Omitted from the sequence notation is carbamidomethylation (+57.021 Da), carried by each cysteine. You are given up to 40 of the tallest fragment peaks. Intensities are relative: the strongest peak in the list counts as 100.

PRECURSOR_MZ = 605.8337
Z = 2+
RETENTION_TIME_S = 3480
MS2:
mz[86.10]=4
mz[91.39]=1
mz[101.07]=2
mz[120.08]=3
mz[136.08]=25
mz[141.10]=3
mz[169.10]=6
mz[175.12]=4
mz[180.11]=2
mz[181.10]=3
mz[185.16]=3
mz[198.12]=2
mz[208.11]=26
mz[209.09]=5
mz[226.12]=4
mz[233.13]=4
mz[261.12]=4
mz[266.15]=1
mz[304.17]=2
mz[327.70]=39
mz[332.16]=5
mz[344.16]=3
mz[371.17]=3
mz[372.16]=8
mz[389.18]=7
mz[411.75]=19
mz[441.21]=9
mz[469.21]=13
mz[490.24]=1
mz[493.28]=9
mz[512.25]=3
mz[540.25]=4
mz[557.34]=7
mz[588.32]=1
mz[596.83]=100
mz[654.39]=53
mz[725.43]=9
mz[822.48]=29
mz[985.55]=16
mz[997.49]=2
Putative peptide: QPYPAPPATLR, confident, 99%
PTMs: none; Formula: C56H87N15O15; Theoretical neutral mass: 1209.6506 Da; Explained intensity: 92%; Backbone bonds with an ion: 6 of 10; Protein: Basement membrane-specific heparan sulfate proteoglycan core protein (WBGene00099475, A0A8R1YA67); Protein positions: 2331-2341; Protein's organism: Pristionchus pacificus; Measured neutral mass: 1209.653 Da
Ion assignments: 86.10 [immonium L/I], 101.07 [a(1)], 136.08 [immonium Y], 141.10 [int(PA-28)], 169.10 [int(PA)], 175.12 [y(1)], 198.12 [a(2)], 208.11 [b(2)-18], 209.09 [b(2)-17], 226.12 [b(2)], 233.13 [int(PY-28)], 261.12 [int(PY)], 266.15 [int(PAP)], 327.70 [y(6)(2+)], 332.16 [int(YPA)], 371.17 [b(3)-18], 372.16 [b(3)-17], 389.18 [b(3)], 411.75 [y(8)(2+)], 469.21 [b(4)-17], 493.28 [y(9)(2+)], 540.25 [b(5)-17], 557.34 [y(5)], 596.83 [precursor-18(2+)], 654.39 [y(6)], 725.43 [y(7)], 822.48 [y(8)], 985.55 [y(9)]

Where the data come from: The study's record names Caenorhabditis briggsae and Pristionchus pacificus. Recorded for this sample: material: whole animals (gravid adults); genotype: wild type; treatment: IgG control (rabbit IgG); time: adult; extract: immunoprecipitation. Digestion was done with trypsin. Tandem mass spectra were obtained on Q Exactive Plus by means of HCD fragmentation.